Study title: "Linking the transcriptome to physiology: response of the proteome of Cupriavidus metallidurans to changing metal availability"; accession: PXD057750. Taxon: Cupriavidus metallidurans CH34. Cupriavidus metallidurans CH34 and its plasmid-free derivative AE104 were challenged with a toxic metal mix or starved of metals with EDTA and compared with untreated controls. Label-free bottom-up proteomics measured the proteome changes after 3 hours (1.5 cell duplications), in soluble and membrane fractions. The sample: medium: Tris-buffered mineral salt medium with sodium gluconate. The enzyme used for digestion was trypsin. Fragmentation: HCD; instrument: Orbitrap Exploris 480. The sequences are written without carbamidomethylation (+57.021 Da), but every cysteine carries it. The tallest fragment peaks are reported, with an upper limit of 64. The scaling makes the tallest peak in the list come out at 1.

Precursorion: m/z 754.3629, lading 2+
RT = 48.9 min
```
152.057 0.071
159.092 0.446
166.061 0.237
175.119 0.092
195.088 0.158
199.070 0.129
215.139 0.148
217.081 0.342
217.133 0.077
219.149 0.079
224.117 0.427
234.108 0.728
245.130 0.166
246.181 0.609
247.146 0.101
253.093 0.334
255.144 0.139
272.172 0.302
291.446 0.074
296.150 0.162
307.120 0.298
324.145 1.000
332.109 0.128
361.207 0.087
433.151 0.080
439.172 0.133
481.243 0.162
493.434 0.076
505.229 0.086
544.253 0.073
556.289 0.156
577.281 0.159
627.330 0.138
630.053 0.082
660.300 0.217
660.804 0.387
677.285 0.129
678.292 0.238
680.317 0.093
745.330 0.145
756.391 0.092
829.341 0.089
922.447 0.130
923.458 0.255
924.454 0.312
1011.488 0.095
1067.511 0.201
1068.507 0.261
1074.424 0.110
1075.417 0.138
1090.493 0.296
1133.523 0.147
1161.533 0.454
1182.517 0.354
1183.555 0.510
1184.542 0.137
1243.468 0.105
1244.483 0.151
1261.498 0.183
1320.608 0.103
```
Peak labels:
234.108  y2
247.146  b2
556.289  b5
627.330  b6
1090.493  b10
1161.533  b11
217.081  y2-NH3
219.149  a2
Best hit: VFAHTAQYDGAITN (0.85); else anything else (0.15)
Modifications: none; Molecular formula: C67H98N18O22; Explained intensity: 18%; Species: Cupriavidus metallidurans